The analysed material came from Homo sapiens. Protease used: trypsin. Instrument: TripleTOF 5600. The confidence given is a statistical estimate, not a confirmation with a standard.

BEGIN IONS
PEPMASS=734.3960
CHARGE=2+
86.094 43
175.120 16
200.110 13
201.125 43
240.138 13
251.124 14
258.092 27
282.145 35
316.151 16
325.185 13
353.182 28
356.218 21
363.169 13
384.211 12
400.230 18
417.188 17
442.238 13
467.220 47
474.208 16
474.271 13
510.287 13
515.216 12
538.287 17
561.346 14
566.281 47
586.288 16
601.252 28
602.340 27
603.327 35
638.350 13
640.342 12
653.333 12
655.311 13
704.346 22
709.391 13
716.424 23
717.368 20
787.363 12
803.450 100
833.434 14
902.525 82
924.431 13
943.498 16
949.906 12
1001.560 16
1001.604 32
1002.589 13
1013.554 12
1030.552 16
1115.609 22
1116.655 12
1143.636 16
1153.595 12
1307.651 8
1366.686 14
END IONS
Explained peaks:
175.120 → y1
603.327 → y4
803.450 → y6
902.525 → y7
1001.560 → y8
1115.609 → y9
282.145 → b3
353.182 → b4
467.220 → b5
586.288 → y4-NH3
325.185 → a4
86.094 → imm L/I
Peptide: (-17.03)-QGLANVVSLEWLR (99%)
Modified residues: cyclisation to pyroglutamate on the N-terminus
Explained intensity: 38%
Cleavages seen: 7 of 12
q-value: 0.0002
Taxon: Homo sapiens
Observed mass: 1466.777 Da
Residues the ladder does not order: Q1-L3, S8-L9, E10-L12